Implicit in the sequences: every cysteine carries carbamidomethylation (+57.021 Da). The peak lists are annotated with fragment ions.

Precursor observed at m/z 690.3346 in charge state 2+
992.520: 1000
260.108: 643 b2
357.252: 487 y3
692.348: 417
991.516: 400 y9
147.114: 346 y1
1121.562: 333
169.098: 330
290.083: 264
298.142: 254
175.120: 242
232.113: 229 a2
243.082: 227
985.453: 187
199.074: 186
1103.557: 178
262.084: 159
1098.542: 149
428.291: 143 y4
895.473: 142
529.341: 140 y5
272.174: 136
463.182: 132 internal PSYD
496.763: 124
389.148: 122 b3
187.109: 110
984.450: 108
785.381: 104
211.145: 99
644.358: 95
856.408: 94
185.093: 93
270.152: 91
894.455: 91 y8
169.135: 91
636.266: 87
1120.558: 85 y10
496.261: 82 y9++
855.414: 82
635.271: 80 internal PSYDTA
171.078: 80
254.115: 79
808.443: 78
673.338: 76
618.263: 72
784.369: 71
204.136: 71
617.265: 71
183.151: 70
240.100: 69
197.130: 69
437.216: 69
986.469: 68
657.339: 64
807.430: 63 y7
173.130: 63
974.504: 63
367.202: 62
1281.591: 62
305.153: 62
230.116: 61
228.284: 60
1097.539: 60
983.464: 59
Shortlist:
1. VCEPSYDTAPLK, probability 0.99
Chemical formula: C60H94N14O21S
Calculated mass: 1378.6439 Da
Mass error: +7.8 ppm
Cleavages seen: 8 of 11
Protein: Uncharacterized protein (A0A8R2QU40)
Species: Bombyx mori
Measured neutral mass: 1378.655 Da
Residues the ladder does not order: V1-C2, Y6-D7, P10-L11

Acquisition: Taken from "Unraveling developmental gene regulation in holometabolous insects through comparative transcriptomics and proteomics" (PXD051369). The sample under study is from Bombyx mori. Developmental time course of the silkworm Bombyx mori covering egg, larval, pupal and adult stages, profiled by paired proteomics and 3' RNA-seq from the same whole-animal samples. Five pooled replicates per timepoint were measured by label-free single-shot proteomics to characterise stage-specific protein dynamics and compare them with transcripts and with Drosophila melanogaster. Sample details: material: whole animal; time: egg, freshly laid (white); stage: egg. Protein digestion was performed with trypsin. Which instrument and fragmentation? Orbitrap Exploris 480 and HCD.